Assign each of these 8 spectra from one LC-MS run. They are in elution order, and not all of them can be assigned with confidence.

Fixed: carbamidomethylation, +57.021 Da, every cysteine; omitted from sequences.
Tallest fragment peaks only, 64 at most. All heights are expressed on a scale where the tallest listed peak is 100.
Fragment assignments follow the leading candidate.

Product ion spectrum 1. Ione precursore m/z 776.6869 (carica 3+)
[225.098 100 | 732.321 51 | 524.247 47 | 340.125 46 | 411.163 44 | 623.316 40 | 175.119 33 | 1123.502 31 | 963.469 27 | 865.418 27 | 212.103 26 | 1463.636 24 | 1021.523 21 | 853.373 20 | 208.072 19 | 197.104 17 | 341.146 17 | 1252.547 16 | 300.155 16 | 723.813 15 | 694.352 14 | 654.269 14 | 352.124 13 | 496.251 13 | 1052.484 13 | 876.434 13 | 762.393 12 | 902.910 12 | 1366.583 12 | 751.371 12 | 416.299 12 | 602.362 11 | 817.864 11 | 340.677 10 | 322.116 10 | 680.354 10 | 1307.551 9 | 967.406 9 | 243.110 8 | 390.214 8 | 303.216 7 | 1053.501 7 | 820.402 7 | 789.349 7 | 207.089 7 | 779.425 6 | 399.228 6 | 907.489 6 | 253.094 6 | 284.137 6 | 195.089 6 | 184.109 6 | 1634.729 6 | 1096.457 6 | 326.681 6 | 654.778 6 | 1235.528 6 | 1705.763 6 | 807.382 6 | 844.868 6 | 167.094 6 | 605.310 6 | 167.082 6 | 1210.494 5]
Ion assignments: no assignments
Top hit: no peptide assigned
Observed mass: 2327.039 Da

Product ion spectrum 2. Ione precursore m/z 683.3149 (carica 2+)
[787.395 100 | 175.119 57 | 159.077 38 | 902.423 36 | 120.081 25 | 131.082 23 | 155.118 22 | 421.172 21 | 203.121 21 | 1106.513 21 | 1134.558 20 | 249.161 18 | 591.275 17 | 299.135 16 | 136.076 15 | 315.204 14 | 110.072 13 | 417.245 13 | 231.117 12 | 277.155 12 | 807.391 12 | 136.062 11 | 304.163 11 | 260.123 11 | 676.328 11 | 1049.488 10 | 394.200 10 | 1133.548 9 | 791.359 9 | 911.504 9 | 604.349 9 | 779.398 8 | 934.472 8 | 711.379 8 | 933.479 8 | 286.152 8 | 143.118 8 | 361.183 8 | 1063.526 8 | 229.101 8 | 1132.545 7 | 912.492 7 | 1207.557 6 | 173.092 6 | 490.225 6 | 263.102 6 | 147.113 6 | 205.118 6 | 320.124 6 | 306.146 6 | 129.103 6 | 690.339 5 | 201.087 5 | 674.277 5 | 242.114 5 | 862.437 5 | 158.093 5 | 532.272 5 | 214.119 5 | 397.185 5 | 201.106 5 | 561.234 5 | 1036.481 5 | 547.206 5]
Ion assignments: immonium F 120.081, a2 131.082, y1-NH3 158.093, b2 159.077, internal AT 173.092, y1 175.119, internal EA 201.087, b3-H2O 242.114, b3 260.123, internal FD 263.102, b4-H2O 299.135, internal TGF 306.146, internal GFD 320.124, y3 361.183, y7^2 394.200, internal TGFD 421.172, y4 490.225, b6-H2O 561.234, y5 591.275, y6 690.339, y7 787.395, y8 902.423, y9 1049.488, y10 1106.513, y11 1207.557
Top hit: SATGFDPVTEADR (99%)
Modifications: none
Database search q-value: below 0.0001
Observed mass: 1364.615 Da

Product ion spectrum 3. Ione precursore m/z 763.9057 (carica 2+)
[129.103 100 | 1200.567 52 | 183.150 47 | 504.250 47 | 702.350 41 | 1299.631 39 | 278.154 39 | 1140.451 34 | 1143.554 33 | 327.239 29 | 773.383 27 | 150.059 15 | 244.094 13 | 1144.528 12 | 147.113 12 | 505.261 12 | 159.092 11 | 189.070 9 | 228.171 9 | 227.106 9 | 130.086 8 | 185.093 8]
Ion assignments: y1-H2O 129.103, y1-NH3 130.086, y1 147.113, immonium W 159.092, internal PS 185.093, b2 228.171, y2 278.154, b3 327.239, y4 504.250, y6 702.350, y7 773.383, y10 1143.554, y11 1200.567, y12 1299.631
Top hit: KVVGPSWAPTPEMK (99%)
Modifications: none
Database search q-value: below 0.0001
Observed mass: 1525.797 Da

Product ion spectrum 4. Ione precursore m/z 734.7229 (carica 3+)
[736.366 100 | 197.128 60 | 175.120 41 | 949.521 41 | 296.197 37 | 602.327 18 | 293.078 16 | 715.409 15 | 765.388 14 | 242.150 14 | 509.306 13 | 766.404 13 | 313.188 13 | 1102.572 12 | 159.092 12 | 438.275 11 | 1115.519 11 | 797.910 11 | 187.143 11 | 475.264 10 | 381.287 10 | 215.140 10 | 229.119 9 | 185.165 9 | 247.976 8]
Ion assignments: y1 175.120, b2 197.128, internal EV 229.119, internal IQ 242.150, b3 296.197, internal IQA 313.188, internal PVIQ 438.275, y9^2 475.264, internal PVIQA 509.306, y6 602.327, y7 715.409, y16^2 797.910, y9 949.521
Top hit: VPVIQAPM[+15.9949]AGTATPHLAAEVGR (90%)
Modifications: oxidation on M8
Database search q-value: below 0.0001
Observed mass: 2201.147 Da

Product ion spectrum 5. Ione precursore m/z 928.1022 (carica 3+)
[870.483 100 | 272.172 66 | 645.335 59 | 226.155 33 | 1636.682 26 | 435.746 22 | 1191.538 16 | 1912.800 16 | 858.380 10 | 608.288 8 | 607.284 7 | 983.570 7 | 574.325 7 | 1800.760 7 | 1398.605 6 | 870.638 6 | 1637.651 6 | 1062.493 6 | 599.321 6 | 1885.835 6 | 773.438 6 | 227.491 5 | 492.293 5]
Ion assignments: internal PK 226.155, y2 272.172, y7^2 435.746, y8^2 492.293, internal PKPFE 599.321, y5 645.335, y6 773.438, b8 858.380, y7 870.483, y8 983.570, b10 1062.493, b11 1191.538, b16 1636.682, b18 1912.800
Top hit: GETGDRIEGFESGADDYLPKPFEPR (90%)
Modifications: none
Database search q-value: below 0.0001
Observed mass: 2781.285 Da

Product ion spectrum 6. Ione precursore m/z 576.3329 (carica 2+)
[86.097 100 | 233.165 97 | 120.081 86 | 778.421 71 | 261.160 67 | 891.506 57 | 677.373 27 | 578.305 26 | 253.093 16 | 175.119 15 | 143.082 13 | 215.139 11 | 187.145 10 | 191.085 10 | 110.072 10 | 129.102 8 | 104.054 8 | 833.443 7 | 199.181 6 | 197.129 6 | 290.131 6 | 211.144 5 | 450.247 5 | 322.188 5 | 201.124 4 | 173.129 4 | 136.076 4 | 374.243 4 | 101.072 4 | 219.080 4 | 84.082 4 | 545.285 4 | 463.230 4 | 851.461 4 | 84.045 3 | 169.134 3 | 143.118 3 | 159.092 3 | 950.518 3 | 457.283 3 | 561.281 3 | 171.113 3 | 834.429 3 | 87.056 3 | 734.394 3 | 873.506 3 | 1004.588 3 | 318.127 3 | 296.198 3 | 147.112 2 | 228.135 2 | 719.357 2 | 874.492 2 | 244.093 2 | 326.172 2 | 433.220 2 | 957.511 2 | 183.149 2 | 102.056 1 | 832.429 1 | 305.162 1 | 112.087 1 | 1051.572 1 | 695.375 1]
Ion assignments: immonium Q-NH3 84.045, immonium L/I 86.097, immonium Q 101.072, immonium R-NH3 112.087, immonium F 120.081, internal TV-CO 173.129, y1 175.119, internal IT-CO 187.145, internal IT-H2O 197.129, internal TV 201.124, internal IT 215.139, internal VQ 228.135, a2 233.165, b2 261.160, y2-NH3 305.162, y2 322.188, b3 374.243, y3-NH3 433.220, y3 450.247, b4-H2O 457.283, y4-NH3 561.281, y4 578.305, y5 677.373, y6 778.421, y7 891.506, y8 1004.588
Top hit: FLITVQQFR (99%)
Modifications: none
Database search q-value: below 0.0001
Observed mass: 1150.651 Da

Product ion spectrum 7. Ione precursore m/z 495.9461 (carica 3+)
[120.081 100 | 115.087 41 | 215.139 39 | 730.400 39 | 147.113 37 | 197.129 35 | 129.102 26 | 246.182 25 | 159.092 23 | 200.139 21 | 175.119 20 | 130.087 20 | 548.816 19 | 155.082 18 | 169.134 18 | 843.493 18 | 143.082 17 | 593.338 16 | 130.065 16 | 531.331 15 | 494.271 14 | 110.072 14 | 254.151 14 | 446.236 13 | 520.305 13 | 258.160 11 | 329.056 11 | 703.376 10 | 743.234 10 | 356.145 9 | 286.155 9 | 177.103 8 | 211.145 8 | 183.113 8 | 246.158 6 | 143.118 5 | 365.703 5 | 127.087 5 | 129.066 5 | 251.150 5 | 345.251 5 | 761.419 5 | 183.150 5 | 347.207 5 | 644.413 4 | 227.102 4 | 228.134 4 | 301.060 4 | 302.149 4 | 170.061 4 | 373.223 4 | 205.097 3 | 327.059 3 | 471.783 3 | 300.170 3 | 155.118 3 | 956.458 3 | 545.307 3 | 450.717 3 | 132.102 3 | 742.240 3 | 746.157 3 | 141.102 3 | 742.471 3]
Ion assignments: immonium H 110.072, immonium F 120.081, y1 175.119, a2 215.139, internal GPV 254.151, internal FGP 302.149, y6^2 365.703, y8^2 471.783, y4 494.271, y9^2 520.305, y10^2 548.816, y5 593.338, y6 730.400
Top hit: EIFGPVLHVATFR (99%)
Modifications: none
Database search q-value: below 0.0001
Observed mass: 1484.816 Da

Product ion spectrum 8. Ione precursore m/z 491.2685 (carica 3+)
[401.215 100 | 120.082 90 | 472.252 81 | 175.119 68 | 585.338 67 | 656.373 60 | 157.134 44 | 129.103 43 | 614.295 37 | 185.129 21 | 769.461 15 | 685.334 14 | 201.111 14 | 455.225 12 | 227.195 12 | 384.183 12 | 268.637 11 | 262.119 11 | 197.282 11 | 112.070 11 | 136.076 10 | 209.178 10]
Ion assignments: immonium F 120.082, internal AL-CO 157.134, y1 175.119, internal AL 185.129, y3^2 201.111, internal FN 262.119, y3 401.215, y4-NH3 455.225, y4 472.252, y5 585.338, b6-H2O 614.295, y6 656.373, b7-H2O 685.334, y7 769.461
Top hit: EGLFNAALALAPER (90%)
Modifications: none
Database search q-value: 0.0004
Observed mass: 1470.784 Da

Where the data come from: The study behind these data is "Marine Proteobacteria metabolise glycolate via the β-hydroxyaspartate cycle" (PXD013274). Derived from Paracoccus denitrificans PD1222. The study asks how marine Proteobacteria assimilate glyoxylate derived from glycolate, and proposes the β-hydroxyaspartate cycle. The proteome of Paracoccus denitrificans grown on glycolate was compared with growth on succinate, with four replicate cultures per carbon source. Conditions of this sample: strain: PD1222; material: cells; time: mid-exponential phase; extract: SDS lysate, tryptic peptides (SP3). The digesting enzyme was trypsin. Note that the instrument was Q Exactive.